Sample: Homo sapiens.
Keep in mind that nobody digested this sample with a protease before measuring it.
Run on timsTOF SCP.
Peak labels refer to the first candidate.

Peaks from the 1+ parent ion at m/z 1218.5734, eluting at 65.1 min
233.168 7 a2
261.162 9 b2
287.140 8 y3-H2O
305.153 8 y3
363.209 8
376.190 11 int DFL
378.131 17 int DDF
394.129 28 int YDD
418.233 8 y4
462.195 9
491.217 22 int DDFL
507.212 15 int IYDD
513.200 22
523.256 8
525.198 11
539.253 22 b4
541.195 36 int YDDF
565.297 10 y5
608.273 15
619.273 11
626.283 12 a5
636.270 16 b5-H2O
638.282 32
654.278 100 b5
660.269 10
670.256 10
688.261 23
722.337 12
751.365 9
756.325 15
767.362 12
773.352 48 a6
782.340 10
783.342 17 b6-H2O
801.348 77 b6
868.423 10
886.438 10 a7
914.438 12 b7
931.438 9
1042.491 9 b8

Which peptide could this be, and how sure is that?
FIYDDFLQGT - 99%

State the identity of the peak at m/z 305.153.
The peak at m/z 305.153 is y3: the last 3 residues (QGT), charge 1+.

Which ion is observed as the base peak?
m/z 654.278 corresponds to b5, i.e. the first 5 residues (FIYDD), charge 1+.